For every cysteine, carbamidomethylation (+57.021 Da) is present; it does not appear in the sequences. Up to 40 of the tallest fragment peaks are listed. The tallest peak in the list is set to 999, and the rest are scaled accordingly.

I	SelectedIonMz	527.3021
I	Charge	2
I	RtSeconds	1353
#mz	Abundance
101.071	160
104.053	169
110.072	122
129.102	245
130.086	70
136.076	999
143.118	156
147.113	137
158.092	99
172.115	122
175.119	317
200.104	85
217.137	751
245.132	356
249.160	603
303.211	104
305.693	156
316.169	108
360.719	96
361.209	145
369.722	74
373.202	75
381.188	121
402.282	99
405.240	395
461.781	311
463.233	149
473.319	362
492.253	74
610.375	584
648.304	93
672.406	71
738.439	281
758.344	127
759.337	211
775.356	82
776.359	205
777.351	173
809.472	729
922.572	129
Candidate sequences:
1. MLAQHAVKR - 99%
Mods: none
Bond coverage: 8 of 8
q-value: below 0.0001
Source protein: Dolichyl-diphosphooligosaccharide--protein glycosyltransferase subunit 2 (Rpn2, Q9DBG6)
Position in protein: 620-628
Species: Mus musculus
Order not fixed by the main ion series: none
What each peak is: immonium Q (101.071) | immonium M (104.053) | immonium H (110.072) | y1-NH3 (158.092) | y1 (175.119) | internal AQ (200.104) | a2 (217.137) | b2 (245.132) | y2 (303.211) | y5++ (305.693) | b3 (316.169) | y6-NH3++ (361.209) | y6++ (369.722) | y3 (402.282) | y7++ (405.240) | y8++ (461.781) | y4 (473.319) | y5 (610.375) | y6 (738.439) | y7 (809.472)

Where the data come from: Organism of origin: Mus musculus. Recorded for this sample: genotype: wild type; material: spleen; extract: integral membrane fraction (carbonate-extracted); time: adult. The digesting enzyme was trypsin.